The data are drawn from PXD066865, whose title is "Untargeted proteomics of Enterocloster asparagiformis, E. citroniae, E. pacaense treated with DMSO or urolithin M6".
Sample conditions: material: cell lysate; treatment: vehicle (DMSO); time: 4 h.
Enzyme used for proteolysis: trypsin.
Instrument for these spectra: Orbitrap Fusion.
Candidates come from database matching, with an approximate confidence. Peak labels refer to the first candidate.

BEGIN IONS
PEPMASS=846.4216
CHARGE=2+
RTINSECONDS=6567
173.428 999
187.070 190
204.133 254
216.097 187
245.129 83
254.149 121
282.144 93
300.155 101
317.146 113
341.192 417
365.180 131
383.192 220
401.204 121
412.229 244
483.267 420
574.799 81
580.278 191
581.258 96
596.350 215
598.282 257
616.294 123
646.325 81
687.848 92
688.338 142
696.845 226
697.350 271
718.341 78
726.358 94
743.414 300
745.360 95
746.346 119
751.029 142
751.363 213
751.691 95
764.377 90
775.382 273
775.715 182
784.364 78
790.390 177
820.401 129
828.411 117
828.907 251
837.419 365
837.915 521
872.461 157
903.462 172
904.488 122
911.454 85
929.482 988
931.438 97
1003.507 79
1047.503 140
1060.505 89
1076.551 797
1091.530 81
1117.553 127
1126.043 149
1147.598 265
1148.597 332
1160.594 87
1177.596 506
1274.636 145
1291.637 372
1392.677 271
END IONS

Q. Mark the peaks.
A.
204.133 → y2
341.192 → y3
412.229 → y4
483.267 → y5
596.350 → y6
743.414 → y7
872.461 → y8
929.482 → y9
1076.551 → y10
1177.596 → y11
1291.637 → y12
646.325 → y12^2+
1392.677 → y13
696.845 → y13^2+
187.070 → b2
300.155 → b3
401.204 → b4
616.294 → b6
687.848 → y13-H2O^2+
688.338 → y13-NH3^2+
282.144 → b3-H2O
383.192 → b4-H2O
598.282 → b6-H2O
837.419 → parent-H2O^2+
837.915 → parent-NH3^2+
216.097 → internal TN
317.146 → internal TNT
697.350 → y13^2+ isotope

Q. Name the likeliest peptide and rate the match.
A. EGITNTFGEFLAAHGK - 0.99

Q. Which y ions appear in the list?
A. y2, y3, y4, y5, y6, y7, y8, y9, y10, y11, y12 and y13.